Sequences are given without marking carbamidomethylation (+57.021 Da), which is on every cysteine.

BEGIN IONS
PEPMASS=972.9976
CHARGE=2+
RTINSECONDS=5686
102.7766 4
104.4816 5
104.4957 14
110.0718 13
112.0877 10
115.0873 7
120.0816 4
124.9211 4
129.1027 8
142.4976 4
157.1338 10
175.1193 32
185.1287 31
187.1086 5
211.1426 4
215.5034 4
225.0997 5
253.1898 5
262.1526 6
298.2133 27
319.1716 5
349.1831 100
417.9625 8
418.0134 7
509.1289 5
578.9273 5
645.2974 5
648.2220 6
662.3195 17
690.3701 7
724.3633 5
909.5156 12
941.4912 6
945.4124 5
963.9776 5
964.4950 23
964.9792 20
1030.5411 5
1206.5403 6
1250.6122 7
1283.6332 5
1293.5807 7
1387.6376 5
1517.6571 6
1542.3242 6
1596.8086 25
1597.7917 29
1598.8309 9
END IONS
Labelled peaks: 110.0718 = Imm-H, 112.0877 = Imm-R-NH3, 120.0816 = Imm-F, 157.1338 = a2, 175.1193 = y1, 185.1287 = b2, 225.0997 = int SH, 262.1526 = y2, 298.2133 = b3, 349.1831 = y3, 662.3195 = y6, 964.4950 = parent-NH3^2, 1206.5403 = y11-NH3, 1293.5807 = y12-NH3, 1596.8086 = b15
Proposed sequence: IALLSHSNFGSRPTDSSR 90%
Mass error: -0.4 ppm; Bonds covered: 6 of 17; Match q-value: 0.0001; Protein match: Phosphate acetyl/butyryl transferase (L490_3445, A0ABR4RIZ7); Species: Bordetella bronchiseptica; Neutral mass: 1943.981 Da; Residues whose order the peaks leave open: I1-A2, L4-R12, P13-D15

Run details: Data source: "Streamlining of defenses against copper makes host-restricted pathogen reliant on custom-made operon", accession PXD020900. The sample material stems from Bordetella bronchiseptica. Experimental condition: material: cells; medium: Stainer-Scholte medium. The digestion used trypsin. MS instrument: Q Exactive.